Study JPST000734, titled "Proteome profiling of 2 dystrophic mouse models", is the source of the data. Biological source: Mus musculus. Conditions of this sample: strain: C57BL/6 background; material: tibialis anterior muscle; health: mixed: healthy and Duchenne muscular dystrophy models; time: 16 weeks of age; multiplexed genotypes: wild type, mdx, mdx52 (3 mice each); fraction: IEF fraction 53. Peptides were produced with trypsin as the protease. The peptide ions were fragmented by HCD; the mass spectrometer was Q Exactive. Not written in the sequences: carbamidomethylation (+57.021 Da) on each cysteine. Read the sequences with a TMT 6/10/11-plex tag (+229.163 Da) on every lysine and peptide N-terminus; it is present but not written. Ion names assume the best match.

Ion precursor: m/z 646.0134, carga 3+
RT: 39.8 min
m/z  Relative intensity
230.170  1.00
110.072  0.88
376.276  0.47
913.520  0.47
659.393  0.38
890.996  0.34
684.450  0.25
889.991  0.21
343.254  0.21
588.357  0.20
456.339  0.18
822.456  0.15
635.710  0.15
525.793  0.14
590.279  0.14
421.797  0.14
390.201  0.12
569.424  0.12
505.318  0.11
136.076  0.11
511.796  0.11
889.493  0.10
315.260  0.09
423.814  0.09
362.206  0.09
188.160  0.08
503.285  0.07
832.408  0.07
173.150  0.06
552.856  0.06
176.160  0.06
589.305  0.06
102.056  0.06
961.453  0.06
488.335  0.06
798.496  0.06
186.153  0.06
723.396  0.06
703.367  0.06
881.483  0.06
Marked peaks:
- 102.056: imm(E)
- 110.072: imm(H)
- 136.076: imm(Y)
- 230.170: whole tag
- 315.260: a1
- 343.254: b1
- 376.276: y1
- 456.339: b2
- 505.318: y2
- 525.793: b7^2+
- 569.424: b3
- 588.357: y3-CH4SO
- 659.393: y4-CH4SO
- 684.450: b4
- 723.396: y4
- 798.496: b5
- 822.456: y5-CH4SO
- 913.520: b6
First choice: ILLDNDHYAM(ox)EK
Confidence: 99%
Could also be: none
Modified residues: oxidation on M10 | Precursor error: +0.3 ppm | Backbone bonds with an ion: 10 of 11 | Taxon: Mus musculus | Neutral mass: 1935.018 Da | Order not shown by the fragments: A9-M10